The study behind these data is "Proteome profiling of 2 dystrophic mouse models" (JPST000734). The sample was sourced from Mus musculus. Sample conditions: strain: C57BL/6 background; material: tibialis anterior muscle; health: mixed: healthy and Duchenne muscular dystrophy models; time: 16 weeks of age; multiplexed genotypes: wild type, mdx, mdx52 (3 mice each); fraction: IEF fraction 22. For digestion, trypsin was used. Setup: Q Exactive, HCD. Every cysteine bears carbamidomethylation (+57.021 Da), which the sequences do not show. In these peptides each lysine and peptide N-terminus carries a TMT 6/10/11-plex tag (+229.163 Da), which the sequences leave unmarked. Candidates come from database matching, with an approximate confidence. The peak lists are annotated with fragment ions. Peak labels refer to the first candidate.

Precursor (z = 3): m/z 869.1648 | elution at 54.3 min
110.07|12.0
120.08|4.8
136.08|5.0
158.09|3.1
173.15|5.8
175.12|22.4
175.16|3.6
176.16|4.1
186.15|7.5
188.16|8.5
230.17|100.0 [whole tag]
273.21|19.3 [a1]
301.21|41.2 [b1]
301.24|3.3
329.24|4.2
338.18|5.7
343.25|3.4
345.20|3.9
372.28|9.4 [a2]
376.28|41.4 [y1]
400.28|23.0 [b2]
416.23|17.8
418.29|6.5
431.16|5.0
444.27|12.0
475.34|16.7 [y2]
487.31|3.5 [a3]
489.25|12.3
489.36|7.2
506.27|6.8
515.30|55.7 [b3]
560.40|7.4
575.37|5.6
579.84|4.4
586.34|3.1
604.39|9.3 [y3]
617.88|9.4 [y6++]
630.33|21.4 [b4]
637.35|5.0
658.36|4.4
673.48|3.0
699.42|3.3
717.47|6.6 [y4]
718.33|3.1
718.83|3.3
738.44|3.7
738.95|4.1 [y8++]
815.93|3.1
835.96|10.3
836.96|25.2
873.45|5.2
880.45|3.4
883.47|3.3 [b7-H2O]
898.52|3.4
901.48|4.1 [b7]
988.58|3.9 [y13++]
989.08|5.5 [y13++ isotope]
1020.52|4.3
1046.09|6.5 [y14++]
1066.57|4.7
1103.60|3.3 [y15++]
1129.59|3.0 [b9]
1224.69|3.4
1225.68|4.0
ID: AVN[Deamidated]DLGTVEIECKLEVK
Chance of being right: 99%
Mass error: +2.8 ppm
Explained intensity: 58%
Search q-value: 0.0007
From protein: Myosin-binding protein C, slow-type (Mybpc1, A0A571BEN1)
Residues: 1090-1106
Species: Mus musculus
Neutral mass: 2604.473 Da
Stretches of unproven order: L5-T7, V8-E9, I10-E11, C12-K13